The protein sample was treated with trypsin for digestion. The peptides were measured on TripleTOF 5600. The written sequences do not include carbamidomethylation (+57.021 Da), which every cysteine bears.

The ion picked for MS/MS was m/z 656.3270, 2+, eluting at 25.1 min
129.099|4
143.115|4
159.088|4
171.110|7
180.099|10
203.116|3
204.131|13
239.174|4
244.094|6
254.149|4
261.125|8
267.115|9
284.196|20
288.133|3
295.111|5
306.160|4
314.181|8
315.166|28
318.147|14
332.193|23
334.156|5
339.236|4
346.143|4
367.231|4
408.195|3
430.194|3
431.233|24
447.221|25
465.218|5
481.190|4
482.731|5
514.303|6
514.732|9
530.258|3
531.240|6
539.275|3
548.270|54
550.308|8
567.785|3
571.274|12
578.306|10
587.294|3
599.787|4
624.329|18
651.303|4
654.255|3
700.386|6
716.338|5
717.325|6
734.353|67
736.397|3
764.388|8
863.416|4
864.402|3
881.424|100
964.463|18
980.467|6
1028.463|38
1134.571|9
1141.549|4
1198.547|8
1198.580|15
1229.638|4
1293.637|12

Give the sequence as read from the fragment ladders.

From precursor m/z 656.3270 and charge 2+, the neutral mass comes to 1310.639 Da.

Start at 19.018 (water plus a proton) and follow the y series from the C-terminus:
y2 204.131: +185.113 = a gap that may be G + K (this step gives no order)
y3 332.193: +128.062 = Q
y4 447.221: +115.028 = D
y5 548.270: +101.049 = T
y6 734.353: +186.083 = W
y7 881.424: +147.071 = F
y8 1028.463: +147.039 = M(+15.99)
y9 1141.549: +113.086 = L/I
The gap from the last y ion to the whole peptide (MH+) is 170.10, which corresponds to a gap that may be A + V, or G + L/I (this step gives no order)

b series from the N-terminal end, starting value H+ (1.007):
b2 171.110: +170.103 = a gap that may be A + V, or G + L/I (this step gives no order)
b3 284.196: +113.086 = L/I
b4 431.233: +147.037 = M(+15.99)
b5 578.306: +147.073 = F
b6 764.388: +186.082 = W
b8 980.467: +216.079 = a gap that may be D + T, or E + S (this step gives no order)
Last b ion to MH+ minus water: 313.17 = a gap (residues unknown)

So far the sequence reads [gap 170.103]LM[+15.9949]FWTDQ[gap 185.113], with masses in place of the unread parts. L stands for leucine or isoleucine, which have the same mass.

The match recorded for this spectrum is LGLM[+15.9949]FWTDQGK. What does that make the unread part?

Gap 170.103 -> LG (170.106)
Gap 185.113 -> GK (185.116)
Peptide mass: 1310.633 Da (calculated).

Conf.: 99%
Matched peaks:
  171.11 b2
  204.13 y2
  244.09 internal DQ
  284.20 b3
  295.11 internal M[+15.9949]F
  306.16 internal FW-CO
  315.17 y3-NH3
  332.19 y3
  334.16 internal FW
  408.20 internal LM[+15.9949]F
  430.19 y4-NH3
  431.23 b4
  447.22 y4
  465.22 internal GLM[+15.9949]F
  481.19 internal M[+15.9949]FW
  482.73 y8-CH4SO++
  514.30 b5-CH4SO
  514.73 y8++
  530.26 y5-H2O
  531.24 y5-NH3
  539.28 y9-CH4SO++
  548.27 y5
  550.31 a5
  567.79 y10-CH4SO++
  571.27 y9++
  578.31 b5
  599.79 y10++
  624.33 prec-CH4SO++
  700.39 b6-CH4SO
  716.34 y6-H2O
  717.33 y6-NH3
  734.35 y6
  764.39 b6
  863.42 y7-H2O
  864.40 y7-NH3
  881.42 y7
  964.46 y8-CH4SO
  980.47 b8
  1028.46 y8
  1134.57 y10-CH4SO
  1141.55 y9
  1198.55 y10